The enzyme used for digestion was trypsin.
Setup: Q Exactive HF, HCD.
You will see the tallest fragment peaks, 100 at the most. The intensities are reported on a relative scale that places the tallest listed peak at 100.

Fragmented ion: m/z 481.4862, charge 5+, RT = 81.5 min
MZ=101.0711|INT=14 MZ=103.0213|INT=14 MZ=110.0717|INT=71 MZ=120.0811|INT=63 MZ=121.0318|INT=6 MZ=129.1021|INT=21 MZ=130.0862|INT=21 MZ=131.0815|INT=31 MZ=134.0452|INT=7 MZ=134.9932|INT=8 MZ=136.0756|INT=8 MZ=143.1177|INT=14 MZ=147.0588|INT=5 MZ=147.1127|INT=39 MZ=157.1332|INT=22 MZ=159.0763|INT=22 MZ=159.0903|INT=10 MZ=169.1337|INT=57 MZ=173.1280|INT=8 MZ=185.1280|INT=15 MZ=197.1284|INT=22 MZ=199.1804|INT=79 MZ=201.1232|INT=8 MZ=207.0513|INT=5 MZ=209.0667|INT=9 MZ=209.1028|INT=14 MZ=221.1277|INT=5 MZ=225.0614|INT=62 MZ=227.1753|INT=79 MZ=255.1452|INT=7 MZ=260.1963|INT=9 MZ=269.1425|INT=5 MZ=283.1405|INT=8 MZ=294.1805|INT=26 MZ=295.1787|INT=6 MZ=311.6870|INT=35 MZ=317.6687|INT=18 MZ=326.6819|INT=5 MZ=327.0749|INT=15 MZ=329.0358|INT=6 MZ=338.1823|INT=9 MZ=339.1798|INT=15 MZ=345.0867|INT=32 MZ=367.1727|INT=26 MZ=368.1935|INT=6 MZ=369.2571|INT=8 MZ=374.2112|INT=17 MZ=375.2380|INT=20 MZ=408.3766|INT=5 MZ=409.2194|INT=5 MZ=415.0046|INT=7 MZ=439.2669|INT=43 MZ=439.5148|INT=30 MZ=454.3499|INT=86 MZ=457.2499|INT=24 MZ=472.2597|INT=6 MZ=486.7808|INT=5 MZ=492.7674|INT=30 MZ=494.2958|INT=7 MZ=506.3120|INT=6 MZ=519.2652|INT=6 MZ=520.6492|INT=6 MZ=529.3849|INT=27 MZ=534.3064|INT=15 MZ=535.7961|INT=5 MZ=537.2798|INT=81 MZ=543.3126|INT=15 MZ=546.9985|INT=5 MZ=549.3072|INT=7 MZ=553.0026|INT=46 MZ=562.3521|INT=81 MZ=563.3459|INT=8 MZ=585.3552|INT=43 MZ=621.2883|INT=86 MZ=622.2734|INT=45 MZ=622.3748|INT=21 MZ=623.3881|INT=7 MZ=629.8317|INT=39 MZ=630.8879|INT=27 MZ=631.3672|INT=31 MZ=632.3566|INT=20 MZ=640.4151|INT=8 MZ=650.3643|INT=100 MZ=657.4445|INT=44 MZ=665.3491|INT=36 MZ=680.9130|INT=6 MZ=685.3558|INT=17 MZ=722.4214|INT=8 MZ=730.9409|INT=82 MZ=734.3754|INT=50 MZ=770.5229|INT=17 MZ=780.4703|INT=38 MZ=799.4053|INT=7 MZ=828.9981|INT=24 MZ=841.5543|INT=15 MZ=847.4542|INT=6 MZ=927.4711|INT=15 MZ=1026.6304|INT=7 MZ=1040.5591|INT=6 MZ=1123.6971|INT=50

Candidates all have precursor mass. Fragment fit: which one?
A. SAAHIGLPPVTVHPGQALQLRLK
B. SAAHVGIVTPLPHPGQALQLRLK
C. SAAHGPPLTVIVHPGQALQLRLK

A fits best.

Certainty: 0.99
Peak labels:
- b7, 650.36
- y13^2, 730.94
- b6, 537.28
- y10^2, 562.35
- H immonium, 110.07
- PV-CO internal, 169.13
- y10, 1123.70
- y15^3, 553.00
- y5, 657.44
- y16^3, 585.36
- y1, 147.11
- y14^2, 780.47
- a2, 131.08
- y11^2, 630.89
- y4, 529.38
- b4, 367.17
- PPV internal, 294.18
- y15^2, 829.00
- AL-CO internal, 157.13
- PV internal, 197.13
- b2, 159.08
- y11-NH3^2, 622.37
- y1-NH3, 130.09
- y1-H2O, 129.10
- b7-H2O, 632.36
- y10^3, 375.24
- b8^2, 374.21
- y6, 770.52
- y7, 841.55
- a4, 339.18
- AL internal, 185.13
- PVTVH internal, 534.31
- Q immonium, 101.07
- AH internal, 209.10
- TVH internal, 338.18
- y2, 260.20
- VT internal, 201.12
- y5-NH3, 640.42
- VT-CO internal, 173.13
- y13-NH3^2, 722.42
- PGQ internal, 283.14
- PPVTV internal, 494.30
- y9, 1026.63
- y14^3, 520.65
- b6-H2O, 519.27
- b6^2, 269.14